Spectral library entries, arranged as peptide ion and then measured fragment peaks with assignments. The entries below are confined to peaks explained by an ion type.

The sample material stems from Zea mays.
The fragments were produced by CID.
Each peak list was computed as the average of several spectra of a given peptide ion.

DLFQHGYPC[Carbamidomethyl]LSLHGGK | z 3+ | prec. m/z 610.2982
398.210=0.32 [y4]
458.203=0.12 [int. PC[Carbamidomethyl]LS]
484.746=0.58 [y9++]
486.201=0.17 [int. QHGY]
511.288=0.30 [y5]
598.321=1.00 [y6]
663.314=0.32 [y12++]
698.312=0.41 [b6]
711.404=0.50 [y7]
718.837=0.20 [y13-NH3++]
800.874=0.52 [y14++]
833.381=0.25 [a7]
861.377=0.95 [b7]
871.435=0.55 [y8]
968.483=0.52 [y9]
1188.575=0.11 [y11]
Confidence in the match: 0.99

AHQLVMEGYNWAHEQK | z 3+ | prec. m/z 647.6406
209.099=0.27 [b2]
337.156=0.58 [b3]
341.212=0.17 [int. QLV]
386.197=0.17 [y3-H2O]
404.207=0.21 [y3]
450.239=0.64 [b4]
456.714=0.15 [y7++]
521.311=0.18 [a5]
538.242=0.14 [y8++]
541.264=0.73 [y4]
549.305=0.94 [b5]
566.752=0.19 [y9++]
612.300=1.00 [y5]
623.952=0.37 [y15+++]
641.957=0.31 [p-NH3+++]
680.344=0.52 [b6]
696.791=0.24 [y11++]
746.328=0.21 [y12++]
798.378=0.67 [y6]
802.868=0.28 [y13++]
809.383=0.32 [b7]
849.381=0.19 [b8-NH3]
857.891=0.22 [y14-H2O++]
866.406=0.66 [b8]
895.392=0.19 [y7-NH3]
912.419=0.80 [y7]
1029.468=0.22 [b9]
1075.483=0.13 [y8]
1132.502=0.35 [y9]
1143.508=0.19 [b10]
1261.545=0.20 [y10]
Confidence in the match: 0.99

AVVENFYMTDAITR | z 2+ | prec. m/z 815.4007
270.175=0.13 [b3]
276.162=0.10 [y2]
343.155=0.14 [int. VEN]
389.243=0.09 [y3]
399.217=0.15 [b4]
460.280=0.14 [y4]
490.222=0.11 [int. VENF]
496.232=0.17 [b5-NH3]
513.259=0.18 [b5]
575.306=0.22 [y5]
616.291=0.10 [y10++]
632.331=0.11 [a6]
643.299=0.21 [b6-NH3]
660.325=0.35 [b6]
676.352=0.59 [y6]
680.804=0.08 [y11++]
721.332=0.07 [y12-H2O++]
721.828=0.11 [y12-NH3++]
722.331=0.12 [y12-NH3++ isotope]
730.338=0.22 [y12++]
807.390=0.92 [y7]
823.386=0.12 [b7]
970.453=1.00 [y8]
1117.521=0.35 [y9]
1231.564=0.28 [y10]
1360.605=0.19 [y11]
1459.671=0.06 [y12]
Confidence in the match: 0.99